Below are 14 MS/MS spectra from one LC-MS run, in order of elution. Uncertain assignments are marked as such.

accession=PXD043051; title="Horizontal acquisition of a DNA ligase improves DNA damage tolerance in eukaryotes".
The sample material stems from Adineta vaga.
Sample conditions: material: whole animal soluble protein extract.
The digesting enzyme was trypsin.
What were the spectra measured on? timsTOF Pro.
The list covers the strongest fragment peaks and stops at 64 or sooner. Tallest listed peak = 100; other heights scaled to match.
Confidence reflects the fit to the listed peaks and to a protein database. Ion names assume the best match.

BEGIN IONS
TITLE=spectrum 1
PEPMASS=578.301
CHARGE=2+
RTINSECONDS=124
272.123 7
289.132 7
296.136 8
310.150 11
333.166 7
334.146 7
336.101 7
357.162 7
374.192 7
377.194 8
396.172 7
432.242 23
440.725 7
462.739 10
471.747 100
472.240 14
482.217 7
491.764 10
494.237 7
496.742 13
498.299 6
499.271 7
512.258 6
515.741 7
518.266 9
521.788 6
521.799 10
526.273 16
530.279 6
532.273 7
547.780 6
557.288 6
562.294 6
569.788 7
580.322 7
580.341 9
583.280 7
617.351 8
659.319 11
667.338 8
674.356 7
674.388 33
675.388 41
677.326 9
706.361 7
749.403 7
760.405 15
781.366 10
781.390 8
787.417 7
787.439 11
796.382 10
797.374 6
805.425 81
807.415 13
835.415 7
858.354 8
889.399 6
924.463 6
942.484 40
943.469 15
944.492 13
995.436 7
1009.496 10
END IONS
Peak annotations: y4 (432.242), y5 +K(cam) (617.351), y6 +G (674.388), y7 +M (805.425), y8 +H (942.484), y8++ (471.747), b4 (482.217), b7 +GK(cam)G (781.366), b8++ +V (440.725), b9 +E (1009.496), y7-H2O (787.417), y8-H2O (924.463), y8-H2O++ (462.739), b3-H2O (333.166), b3-NH3 (334.146), b9-NH3++ (496.742), parent-NH3++ (569.788)
Ranking:
* NVHMGK(cam)GVEK | 70%

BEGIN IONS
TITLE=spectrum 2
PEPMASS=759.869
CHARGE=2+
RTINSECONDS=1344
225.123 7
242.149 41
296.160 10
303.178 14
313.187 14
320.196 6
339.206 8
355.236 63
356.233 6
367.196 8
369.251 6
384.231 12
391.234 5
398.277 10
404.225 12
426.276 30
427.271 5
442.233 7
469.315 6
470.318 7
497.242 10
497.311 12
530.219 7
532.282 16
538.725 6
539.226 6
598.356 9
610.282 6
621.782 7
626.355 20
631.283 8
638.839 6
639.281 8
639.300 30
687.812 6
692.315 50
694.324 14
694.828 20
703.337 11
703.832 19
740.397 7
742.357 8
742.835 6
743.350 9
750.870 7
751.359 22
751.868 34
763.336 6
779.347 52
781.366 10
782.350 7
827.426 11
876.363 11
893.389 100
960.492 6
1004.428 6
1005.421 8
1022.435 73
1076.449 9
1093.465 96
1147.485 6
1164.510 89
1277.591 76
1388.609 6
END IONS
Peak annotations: y4 (532.282), y5 +C(cam) (692.315), y6 +S (779.347), y7 +N (893.389), y8 +E (1022.435), y9 +A (1093.465), y10 +A (1164.510), y11 +L (1277.591), y11++ (639.300), y12++ +Q (703.337), b2 +LQ (242.149), b3 +L (355.236), b4 +A (426.276), b5 +A (497.311), b6 +E (626.355), b7 +N (740.397), b8 +S (827.426), y7-NH3 (876.363), y8-H2O (1004.428), y8-NH3 (1005.421), y9-NH3 (1076.449), y9-NH3++ (538.725), y10-NH3 (1147.485), y12-NH3 (1388.609), y12-H2O++ (694.324), y12-NH3++ (694.828), b2-NH3 (225.123), a4 (398.277), a5 (469.315), parent-H2O++ (750.870), parent-NH3++ (751.359), internal-QLA (313.187), y9-NH3++ iso1 (539.226)
Ranking:
* LQLAAENSC(cam)HT(-h2o)HR | 85%
PTMs: carbamidomethylation on C9 and dehydration on T11
Chemical formula: C62H99N23O20S
Stretches of unproven order: H10-R13

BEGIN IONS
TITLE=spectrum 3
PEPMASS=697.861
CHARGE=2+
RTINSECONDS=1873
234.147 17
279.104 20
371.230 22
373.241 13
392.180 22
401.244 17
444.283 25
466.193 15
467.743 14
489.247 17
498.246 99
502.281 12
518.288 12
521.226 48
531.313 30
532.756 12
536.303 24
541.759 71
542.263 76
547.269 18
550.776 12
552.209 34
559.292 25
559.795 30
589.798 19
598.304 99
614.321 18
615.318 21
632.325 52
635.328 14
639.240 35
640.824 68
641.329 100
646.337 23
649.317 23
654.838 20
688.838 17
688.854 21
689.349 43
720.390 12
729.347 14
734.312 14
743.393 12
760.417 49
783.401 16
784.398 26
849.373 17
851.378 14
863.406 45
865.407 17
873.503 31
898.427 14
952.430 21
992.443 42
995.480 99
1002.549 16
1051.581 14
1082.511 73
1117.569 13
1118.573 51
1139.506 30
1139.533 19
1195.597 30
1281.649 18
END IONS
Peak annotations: y4 (518.288), y5 +N (632.325), y6 +K (760.417), y7 +I (873.503), y8 +E (1002.549), y9 +D (1117.569), y9++ (559.292), y10++ +Y (640.824), b3 +IYD (392.180), b4 +E (521.226), y3-H2O (371.230), y5-H2O (614.321), y6-NH3 (743.393), y9-NH3++ (550.776), parent-NH3++ (688.854), y9++ iso1 (559.795), y5-H2O iso1 (615.318), y10++ iso1 (641.329), y9 iso1 (1118.573)
Ranking:
* IYDEIKNEEIK picked at isotope +1 | 99%
PTMs: none
Chemical formula: C62H100N14O22
Stretches of unproven order: E8-K11

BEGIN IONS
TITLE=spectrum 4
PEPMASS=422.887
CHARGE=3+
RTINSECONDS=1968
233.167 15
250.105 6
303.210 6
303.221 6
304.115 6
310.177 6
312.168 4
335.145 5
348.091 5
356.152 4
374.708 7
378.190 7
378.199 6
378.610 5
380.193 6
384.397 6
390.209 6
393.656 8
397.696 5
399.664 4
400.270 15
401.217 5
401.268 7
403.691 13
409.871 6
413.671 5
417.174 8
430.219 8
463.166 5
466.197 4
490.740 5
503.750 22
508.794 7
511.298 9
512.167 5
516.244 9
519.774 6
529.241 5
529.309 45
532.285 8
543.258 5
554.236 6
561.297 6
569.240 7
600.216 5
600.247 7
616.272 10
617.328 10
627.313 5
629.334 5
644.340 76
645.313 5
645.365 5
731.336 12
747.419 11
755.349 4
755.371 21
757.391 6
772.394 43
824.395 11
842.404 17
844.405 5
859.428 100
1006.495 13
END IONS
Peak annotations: y3 +RPK (400.270), y4 +E (529.309), y5 +D (644.340), y6 +Q (772.394), y7 +S (859.428), y7++ (430.219), y8 +F (1006.495), y8++ (503.750), y4-H2O (511.298), y5-NH3 (627.313), y6-NH3 (755.371), y6-NH3++ (378.190), y7-NH3 (842.404), a2 (233.167), internal-QDER (529.241)
Ranking:
* FLFSQDERPK | 70%
* FIFSQDERPK | 30%

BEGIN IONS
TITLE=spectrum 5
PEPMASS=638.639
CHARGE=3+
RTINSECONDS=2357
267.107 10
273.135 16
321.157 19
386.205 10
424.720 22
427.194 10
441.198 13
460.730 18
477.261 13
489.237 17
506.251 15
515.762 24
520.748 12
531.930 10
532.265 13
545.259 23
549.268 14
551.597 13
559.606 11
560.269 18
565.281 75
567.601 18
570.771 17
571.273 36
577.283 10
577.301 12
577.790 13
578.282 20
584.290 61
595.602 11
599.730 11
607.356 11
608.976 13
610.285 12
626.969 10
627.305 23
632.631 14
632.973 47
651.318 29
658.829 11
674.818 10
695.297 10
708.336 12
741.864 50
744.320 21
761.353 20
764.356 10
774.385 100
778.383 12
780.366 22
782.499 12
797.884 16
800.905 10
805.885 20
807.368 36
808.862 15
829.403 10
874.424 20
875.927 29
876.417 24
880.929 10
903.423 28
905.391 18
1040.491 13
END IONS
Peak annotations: y4 (549.268), y6 +PQ (774.385), y7 +E (903.423), y8 +H (1040.491), y8++ (520.748), y9++ +I (577.283), y12++ +SIE (741.864), y13++ +Q (805.885), y14+++ +T(-h2o) (565.281), y15++ +G (875.927), y15+++ (584.290), b7 (761.353), b8 +I (874.424), b9++ +H (506.251), b10++ +E (570.771), b7-NH3 (744.320), b11-H2O++ (610.285), b12-NH3++ (674.818), parent-H2O+++ (632.631), parent-NH3+++ (632.973), y9++ iso1 (577.790)
Ranking:
* YGT(-h2o)QSIEIHEPQC(cam)LEK | 85%
PTMs: dehydration on T3 and carbamidomethylation on C13
Chemical formula: C83H128N22O28S
Stretches of unproven order: S5-E7, P11-Q12, C13-K16

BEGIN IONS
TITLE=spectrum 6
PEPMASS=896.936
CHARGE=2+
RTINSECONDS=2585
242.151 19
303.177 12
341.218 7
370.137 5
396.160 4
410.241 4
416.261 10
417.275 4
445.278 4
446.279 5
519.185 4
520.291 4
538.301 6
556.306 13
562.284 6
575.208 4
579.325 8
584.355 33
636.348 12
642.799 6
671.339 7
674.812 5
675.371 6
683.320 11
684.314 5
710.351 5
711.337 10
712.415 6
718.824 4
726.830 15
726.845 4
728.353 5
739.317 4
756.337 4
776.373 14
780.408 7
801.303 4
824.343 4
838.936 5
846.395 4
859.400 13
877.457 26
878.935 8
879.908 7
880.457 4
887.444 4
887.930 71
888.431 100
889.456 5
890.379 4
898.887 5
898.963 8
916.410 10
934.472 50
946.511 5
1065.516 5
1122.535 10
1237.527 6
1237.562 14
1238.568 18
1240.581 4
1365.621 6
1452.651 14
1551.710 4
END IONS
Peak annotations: y2 +QR (303.177), y3 +I (416.261), y4 +Y (579.325), y5 +G (636.348), y7 +GS (780.408), y8 +P (877.457), y9 +G (934.472), y14 (1452.651), y14++ (726.830), y15 +V (1551.710), y15++ (776.373), b2 +QI (242.151), b3 +V (341.218), b8 (859.400), b9 +G (916.410), parent-H2O++ (887.930), parent-NH3++ (888.431)
Ranking:
* QIVAQN(deam)GM(ox)GPGSGYIQR | 95%
* QIVAQ(deam)NGM(ox)GPGSGYIQR | 5%
PTMs: deamidation on N6 and oxidation on M8
Chemical formula: C75H121N23O26S
Stretches of unproven order: Q1-I2, A4-M8, G11-S12, Q16-R17

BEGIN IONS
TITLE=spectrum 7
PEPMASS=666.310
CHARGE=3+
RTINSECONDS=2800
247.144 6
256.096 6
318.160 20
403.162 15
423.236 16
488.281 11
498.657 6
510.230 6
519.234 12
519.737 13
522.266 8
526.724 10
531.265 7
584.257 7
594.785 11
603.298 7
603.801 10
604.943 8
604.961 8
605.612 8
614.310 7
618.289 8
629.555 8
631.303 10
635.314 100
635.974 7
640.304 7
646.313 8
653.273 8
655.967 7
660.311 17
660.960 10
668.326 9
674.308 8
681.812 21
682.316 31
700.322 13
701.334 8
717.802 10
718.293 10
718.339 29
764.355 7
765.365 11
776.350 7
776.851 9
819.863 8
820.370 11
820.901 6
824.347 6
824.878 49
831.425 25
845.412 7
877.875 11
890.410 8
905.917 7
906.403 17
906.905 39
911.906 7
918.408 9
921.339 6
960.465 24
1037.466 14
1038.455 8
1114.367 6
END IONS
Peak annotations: y3 +FTR (423.236), y5 +PD (635.314), y5++ (318.160), y6 +E (764.355), y8 +S(-h2o)G (890.410), y9 +F (1037.466), y9++ (519.234), y11++ +LE (640.304), y16++ (906.403), b6 (631.303), b7 +S (718.339), b8 +L (831.425), b9 +E (960.465), b13++ (681.812), b17++ (911.906), y5-NH3 (618.289), y9-H2O++ (510.230), b7-H2O (700.322), parent-H2O+++ (660.311), internal-EFS(-h2o)G (403.162), y9++ iso1 (519.737), b13++ iso1 (682.316)
Ranking:
* KGESQTSLEFS(-h2o)GEPDFTR | 85%
PTMs: dehydration on S11
Chemical formula: C86H129N23O32
Stretches of unproven order: K1-G2, E3-T6, S11-G12, P14-D15, F16-T17

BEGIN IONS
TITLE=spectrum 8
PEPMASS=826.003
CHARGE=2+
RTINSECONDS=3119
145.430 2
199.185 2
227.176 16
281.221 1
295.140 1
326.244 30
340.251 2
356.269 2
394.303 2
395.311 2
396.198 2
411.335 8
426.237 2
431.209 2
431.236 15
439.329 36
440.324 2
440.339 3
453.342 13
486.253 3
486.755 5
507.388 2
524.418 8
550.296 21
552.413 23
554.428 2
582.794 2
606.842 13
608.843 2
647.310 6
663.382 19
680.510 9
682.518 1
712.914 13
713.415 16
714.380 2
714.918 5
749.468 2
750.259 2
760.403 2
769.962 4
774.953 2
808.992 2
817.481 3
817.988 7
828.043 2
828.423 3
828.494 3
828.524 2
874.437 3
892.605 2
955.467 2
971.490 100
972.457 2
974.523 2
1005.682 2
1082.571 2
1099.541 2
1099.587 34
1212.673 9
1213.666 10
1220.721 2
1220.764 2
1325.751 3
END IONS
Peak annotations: y5 (647.310), y6 +L (760.403), y7 +N (874.437), y8 +P (971.490), y8++ (486.253), y9 +K (1099.587), y9++ (550.296), y10 +L (1212.673), y10++ (606.842), y11 +I (1325.751), y11++ (663.382), y12++ +V (712.914), b2 +IL (227.176), b3 +V (326.244), b4 +I (439.329), b5 +L (552.413), b6 +K (680.510), y9-NH3 (1082.571), a2 (199.185), a4 (411.335), parent-NH3++ (817.481), y12++ iso1 (713.415)
Ranking:
* ILVILKPNLT(fo)DQQK | 25%

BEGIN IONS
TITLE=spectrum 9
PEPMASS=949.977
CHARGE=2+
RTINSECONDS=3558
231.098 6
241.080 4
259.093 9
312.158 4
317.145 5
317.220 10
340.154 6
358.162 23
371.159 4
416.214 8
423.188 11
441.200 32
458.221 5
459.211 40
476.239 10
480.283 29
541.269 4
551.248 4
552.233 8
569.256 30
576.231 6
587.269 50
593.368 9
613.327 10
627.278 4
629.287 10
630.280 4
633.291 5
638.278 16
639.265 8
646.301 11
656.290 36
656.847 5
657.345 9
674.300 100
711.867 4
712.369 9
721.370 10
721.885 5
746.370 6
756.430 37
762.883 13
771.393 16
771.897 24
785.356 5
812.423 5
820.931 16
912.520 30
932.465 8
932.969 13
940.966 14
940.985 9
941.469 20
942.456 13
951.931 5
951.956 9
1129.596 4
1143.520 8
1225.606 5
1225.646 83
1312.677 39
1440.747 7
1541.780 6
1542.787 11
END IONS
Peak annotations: no ion series assigned
Ranking: unassigned

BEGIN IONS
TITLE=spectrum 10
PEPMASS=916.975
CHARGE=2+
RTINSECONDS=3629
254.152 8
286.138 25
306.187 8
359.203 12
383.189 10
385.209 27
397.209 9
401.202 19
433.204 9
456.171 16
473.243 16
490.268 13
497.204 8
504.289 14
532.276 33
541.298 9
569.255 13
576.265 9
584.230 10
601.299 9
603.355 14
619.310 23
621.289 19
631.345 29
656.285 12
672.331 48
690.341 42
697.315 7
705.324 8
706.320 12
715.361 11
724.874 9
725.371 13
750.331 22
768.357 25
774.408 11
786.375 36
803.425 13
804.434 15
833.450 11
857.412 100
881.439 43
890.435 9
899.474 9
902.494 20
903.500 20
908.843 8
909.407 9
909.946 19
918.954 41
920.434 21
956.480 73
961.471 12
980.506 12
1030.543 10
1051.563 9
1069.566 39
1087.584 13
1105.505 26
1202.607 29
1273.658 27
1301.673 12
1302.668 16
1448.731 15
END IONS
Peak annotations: y6 (619.310), y7 +A (690.341), y8 +L (803.425), y9 +V (902.494), y10 +Q (1030.543), y11 +G (1087.584), y12 +D (1202.607), y13 +V (1301.673), y14 +F (1448.731), y14++ (724.874), y15++ +V (774.408), b3 +GEV (286.138), b4 +V (385.209), b5 +F (532.276), b6 +V (631.345), y6-H2O (601.299), y7-H2O (672.331), y11-H2O (1069.566), a6 (603.355), y14++ iso1 (725.371), y9 iso1 (903.500), y13 iso1 (1302.668)
Ranking:
* GEVVFVDGQVLAE(me)QGSGK | 20%
* GEVVFVDGQVLAEQGSGK(me) | 20%

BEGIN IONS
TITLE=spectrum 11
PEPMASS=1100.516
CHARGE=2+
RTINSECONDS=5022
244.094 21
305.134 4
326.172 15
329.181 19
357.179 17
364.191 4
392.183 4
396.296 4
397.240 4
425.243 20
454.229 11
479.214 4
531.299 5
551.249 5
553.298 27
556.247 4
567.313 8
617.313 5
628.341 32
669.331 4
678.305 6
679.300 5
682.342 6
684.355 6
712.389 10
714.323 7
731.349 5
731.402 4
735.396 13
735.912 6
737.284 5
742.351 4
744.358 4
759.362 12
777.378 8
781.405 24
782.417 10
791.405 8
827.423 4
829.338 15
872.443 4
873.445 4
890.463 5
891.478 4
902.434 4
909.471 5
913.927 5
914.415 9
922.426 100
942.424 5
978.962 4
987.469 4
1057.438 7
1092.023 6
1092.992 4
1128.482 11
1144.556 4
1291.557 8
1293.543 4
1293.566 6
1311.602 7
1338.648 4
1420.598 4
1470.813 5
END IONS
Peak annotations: y5 (551.249), y6 +Y (714.323), y7 +D (829.338), y8 +I (942.424), y9 +D (1057.438), y10 +A (1128.482), y11 +Y (1291.557), y16++ (922.426), y17++ +I (978.962), b3 +DAG (244.094), b4 +I (357.179), b5 +P (454.229), b6 +L (567.313), b7 +D (682.342), b8 +V (781.405), b9 +Q (909.471), y16-NH3++ (913.927), a4 (329.181), internal-PLD (326.172), internal-IDY (392.183), internal-PLDV (425.243), internal-PLDVQ (553.298)
Ranking:
* DAGIPLDVQYADIDYM(ox)DAAK | 99%
PTMs: oxidation on M16
Chemical formula: C96H146N22O35S
Peptide ends: one end was not made by the enzyme
Stretches of unproven order: D1-G3, M16-K20

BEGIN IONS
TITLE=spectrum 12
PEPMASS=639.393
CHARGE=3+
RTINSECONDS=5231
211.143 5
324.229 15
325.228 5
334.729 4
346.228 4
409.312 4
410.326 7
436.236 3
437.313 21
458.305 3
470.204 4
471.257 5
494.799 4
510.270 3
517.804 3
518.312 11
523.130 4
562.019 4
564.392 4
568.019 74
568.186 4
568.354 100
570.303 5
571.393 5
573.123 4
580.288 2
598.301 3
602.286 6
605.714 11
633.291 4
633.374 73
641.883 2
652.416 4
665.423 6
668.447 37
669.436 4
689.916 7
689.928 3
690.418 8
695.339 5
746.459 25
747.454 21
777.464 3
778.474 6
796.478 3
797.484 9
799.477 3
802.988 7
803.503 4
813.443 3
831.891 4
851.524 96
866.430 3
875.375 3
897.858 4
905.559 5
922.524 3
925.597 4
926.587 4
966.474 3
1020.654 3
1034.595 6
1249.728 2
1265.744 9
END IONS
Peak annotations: no ion series assigned
Ranking: unidentified

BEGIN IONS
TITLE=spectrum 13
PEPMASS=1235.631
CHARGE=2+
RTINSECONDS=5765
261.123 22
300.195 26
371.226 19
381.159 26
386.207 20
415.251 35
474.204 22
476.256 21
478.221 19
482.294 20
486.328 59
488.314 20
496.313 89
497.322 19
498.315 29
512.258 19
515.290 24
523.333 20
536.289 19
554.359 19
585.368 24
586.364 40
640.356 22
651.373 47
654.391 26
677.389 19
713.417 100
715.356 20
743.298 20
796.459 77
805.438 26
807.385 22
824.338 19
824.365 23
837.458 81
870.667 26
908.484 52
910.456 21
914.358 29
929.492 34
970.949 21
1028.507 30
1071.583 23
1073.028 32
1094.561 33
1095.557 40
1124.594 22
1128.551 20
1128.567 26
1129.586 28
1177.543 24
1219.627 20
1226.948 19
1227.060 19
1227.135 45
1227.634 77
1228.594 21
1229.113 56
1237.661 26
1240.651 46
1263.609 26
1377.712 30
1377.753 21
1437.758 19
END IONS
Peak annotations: no ion series assigned
Ranking: no reliable match

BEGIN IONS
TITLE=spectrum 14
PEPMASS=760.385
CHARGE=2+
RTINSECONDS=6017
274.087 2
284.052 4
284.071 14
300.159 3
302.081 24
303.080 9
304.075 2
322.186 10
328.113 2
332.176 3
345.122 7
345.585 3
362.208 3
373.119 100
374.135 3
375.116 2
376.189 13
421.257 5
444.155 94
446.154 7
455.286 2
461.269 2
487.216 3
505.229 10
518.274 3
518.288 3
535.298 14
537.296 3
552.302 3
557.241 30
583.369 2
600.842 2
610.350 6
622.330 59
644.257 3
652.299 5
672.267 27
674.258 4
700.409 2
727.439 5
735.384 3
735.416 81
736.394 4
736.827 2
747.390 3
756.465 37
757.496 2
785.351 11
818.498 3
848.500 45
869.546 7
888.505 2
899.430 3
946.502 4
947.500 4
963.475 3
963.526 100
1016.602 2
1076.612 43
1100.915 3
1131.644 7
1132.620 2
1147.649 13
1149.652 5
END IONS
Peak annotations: y2 +FR (322.186), y3 +V (421.257), y4 +N (535.298), y5 +S (622.330), y6 +L (735.416), y7 +I (848.500), y8 +D (963.526), y9 +L (1076.612), y10 +A (1147.649), b3 +C(pyrocam)SA (302.081), b4 +A (373.119), b5 +A (444.155), b6 +L (557.241), b7 +D (672.267), b8 +I (785.351), y4-NH3 (518.274), y8-NH3 (946.502), y11-H2O++ (600.842), b3-H2O (284.071), a3 (274.087), a4 (345.122), internal-LDIL (455.286), y8-NH3 iso1 (947.500)
Ranking:
* C(pyrocam)SAAALDILSNVFR | 70%